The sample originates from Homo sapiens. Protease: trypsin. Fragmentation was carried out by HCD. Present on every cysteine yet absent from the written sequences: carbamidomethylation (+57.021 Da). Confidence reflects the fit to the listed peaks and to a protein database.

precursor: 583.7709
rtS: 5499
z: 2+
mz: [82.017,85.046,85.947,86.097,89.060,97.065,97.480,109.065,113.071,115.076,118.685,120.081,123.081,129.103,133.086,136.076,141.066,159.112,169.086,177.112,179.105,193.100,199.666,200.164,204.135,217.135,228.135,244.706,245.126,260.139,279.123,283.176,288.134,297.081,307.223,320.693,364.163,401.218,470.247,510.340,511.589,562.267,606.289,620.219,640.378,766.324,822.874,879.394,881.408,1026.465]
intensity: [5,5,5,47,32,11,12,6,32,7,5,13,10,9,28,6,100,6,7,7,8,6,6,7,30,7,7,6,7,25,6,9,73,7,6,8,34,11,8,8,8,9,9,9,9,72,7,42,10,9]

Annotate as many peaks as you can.
204.135 is y(2) | 364.163 is y(3) | 766.324 is y(6) | 141.066 is b(1) | 288.134 is b(2) | 401.218 is b(3) | 129.103 is y(1)-H2O | 113.071 is a(1) | 260.139 is a(2) | 86.097 is Imm-L/I | 120.081 is Imm-F

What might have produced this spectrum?
(+43.01)-PFICNKCGK
ID confidence: high

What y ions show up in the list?
y2, y3 and y6.

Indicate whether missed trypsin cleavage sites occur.
The peptide has 1, after K6.

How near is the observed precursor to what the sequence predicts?
The deviation from the calculated m/z of 583.7759 is -8.6 ppm.

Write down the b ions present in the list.
b1, b2 and b3.